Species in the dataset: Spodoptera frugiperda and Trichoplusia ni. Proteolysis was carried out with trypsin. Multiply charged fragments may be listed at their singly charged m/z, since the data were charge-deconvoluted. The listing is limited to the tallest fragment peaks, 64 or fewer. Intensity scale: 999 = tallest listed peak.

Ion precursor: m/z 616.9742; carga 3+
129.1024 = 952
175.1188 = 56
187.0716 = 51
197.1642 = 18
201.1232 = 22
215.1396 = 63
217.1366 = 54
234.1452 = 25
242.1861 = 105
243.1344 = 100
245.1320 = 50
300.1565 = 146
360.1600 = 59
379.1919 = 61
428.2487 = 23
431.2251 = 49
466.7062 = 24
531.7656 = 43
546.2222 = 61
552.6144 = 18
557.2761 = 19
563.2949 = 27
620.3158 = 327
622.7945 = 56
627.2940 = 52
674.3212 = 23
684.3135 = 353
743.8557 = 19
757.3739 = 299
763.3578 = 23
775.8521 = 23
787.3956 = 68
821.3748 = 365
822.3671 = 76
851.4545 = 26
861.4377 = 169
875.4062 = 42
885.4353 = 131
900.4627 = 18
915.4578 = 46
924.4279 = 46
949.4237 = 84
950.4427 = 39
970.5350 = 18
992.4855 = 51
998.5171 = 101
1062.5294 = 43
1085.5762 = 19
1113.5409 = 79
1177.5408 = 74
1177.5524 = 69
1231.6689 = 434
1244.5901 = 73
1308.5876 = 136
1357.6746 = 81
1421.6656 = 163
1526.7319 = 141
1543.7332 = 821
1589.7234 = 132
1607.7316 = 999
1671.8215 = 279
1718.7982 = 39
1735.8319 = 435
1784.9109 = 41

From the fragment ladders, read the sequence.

The precursor appears at m/z 616.9742 with charge 3+; its neutral mass is 1847.901 Da.

y series, C-terminal end first, starting from the mass of water plus a proton (19.018):
y1 175.1188: +156.1010 = R
y ion 627.2940: +452.1752 = a gap of unknown composition
y ion 684.3135: +57.0195 = G
y ion 821.3748: +137.0613 = H
y ion 949.4237: +128.0489 = Q
y ion 1177.5408: +228.1171 = a gap (could be D + L/I, or E + V, in either order)
y ion 1308.5876: +131.0468 = M
y ion 1421.6656: +113.0780 = L/I
y ion 1607.7316: +186.0660 = a gap (could be W, or A + D, or E + G, in either order)
y ion 1735.8319: +128.1003 = K
Gap between the last y ion and the whole peptide (MH+): 113.08 = L/I

b fragments, read from the N-terminus, starting with one proton (1.007):
b2 242.1861: +241.1788 = a gap (could be K + L/I, in either order)
b ion 428.2487: +186.0626 = a gap (could be W, or A + D, or E + G, in either order)
b ion 787.3956: +359.1469 = a gap of unknown composition

The complement of y 1177.5408 lies 115.02 from b 787.3956: D
The complement of y 949.4237 lies 113.10 from b 787.3956: L/I

The steps fix LK[186.0626 Da]LMDLQHG[452.1752 Da]R, where a mass stands for residues that they leave open. I and L are not distinguished.

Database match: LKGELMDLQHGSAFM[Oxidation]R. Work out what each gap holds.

- GE: calculated 186.064, observed 186.0626
- SAFM[Oxidation]: calculated 452.173, observed 452.1752
The peptide's calculated mass is 1847.902 Da.

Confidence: secure
Identified fragments: 175.1188 = y1; 627.2940 = y5; 684.3135 = y6; 821.3748 = y7; 949.4237 = y8; 1062.5294 = y9; 531.7656 = y9^2+; 1177.5408 = y10; 1308.5876 = y11; 1421.6656 = y12; 775.8521 = y13^2+; 1607.7316 = y14; 1735.8319 = y15; 242.1861 = b2; 428.2487 = b4; 787.3956 = b7; 563.2949 = y5-CH4SO; 620.3158 = y6-CH4SO; 757.3739 = y7-CH4SO; 885.4353 = y8-CH4SO; 466.7062 = y8-NH3^2+; 998.5171 = y9-CH4SO; 1113.5409 = y10-CH4SO; 1244.5901 = y11-CH4SO; 1357.6746 = y12-CH4SO; 743.8557 = y13-CH4SO^2+; 1543.7332 = y14-CH4SO; 1589.7234 = y14-H2O; 1671.8215 = y15-CH4SO; 1718.7982 = y15-NH3; 300.1565 = int(GEL); 360.1600 = int(LMD)